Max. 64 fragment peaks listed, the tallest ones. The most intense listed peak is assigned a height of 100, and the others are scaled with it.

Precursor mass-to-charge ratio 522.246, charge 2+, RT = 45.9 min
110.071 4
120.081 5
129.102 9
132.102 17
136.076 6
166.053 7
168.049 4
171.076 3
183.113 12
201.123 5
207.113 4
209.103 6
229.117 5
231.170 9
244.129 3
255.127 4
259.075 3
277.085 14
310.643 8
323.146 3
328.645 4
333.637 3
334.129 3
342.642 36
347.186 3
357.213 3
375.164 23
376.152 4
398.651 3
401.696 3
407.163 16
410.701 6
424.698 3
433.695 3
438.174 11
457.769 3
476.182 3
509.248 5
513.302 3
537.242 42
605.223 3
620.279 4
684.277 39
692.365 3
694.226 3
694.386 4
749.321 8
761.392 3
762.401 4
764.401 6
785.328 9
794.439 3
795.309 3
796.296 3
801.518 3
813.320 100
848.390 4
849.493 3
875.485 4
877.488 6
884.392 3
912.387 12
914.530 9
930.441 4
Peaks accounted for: [(132.10, "y1"), (231.17, "y2"), (209.10, "b2"), (323.15, "b3"), (438.17, "b4"), (537.24, "b5"), (684.28, "b6"), (342.64, "b6^2+"), (813.32, "b7"), (407.16, "b7^2+"), (912.39, "b8"), (620.28, "b6-CH4SO"), (333.64, "b6-H2O^2+"), (334.13, "b6-NH3^2+"), (749.32, "b7-CH4SO"), (795.31, "b7-H2O"), (796.30, "b7-NH3"), (398.65, "b7-NH3^2+"), (848.39, "b8-CH4SO"), (509.25, "a5"), (785.33, "a7"), (884.39, "a8"), (201.12, "int. EV-CO"), (229.12, "int. EV"), (259.08, "int. M[Oxidation]E-H2O"), (277.09, "int. M[Oxidation]E"), (376.15, "int. VM[Oxidation]E"), (476.18, "int. NDVM[Oxidation]"), (110.07, "imm(H)")]
Peptide: AHNDVM[Oxidation]EVL
Posterior probability: 99%
Modifications: oxidation on M6 | Matched intensity: 69% | Protein: Poly [ADP-ribose] polymerase tankyrase-1 (TNKS, O95271) | Location: 569-577

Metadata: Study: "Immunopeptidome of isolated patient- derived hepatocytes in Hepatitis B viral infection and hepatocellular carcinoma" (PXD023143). Sample species: Homo sapiens. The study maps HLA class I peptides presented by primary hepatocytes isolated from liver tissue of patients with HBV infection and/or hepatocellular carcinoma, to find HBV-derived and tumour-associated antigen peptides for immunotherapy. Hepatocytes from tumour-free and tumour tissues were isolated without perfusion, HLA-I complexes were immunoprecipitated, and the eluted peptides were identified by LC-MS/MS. Experimental condition: extract: HLA-I bound peptides (immunoprecipitation). There was no protease digestion in this experiment. Note that the data were acquired on Orbitrap Fusion Lumos with HCD fragmentation.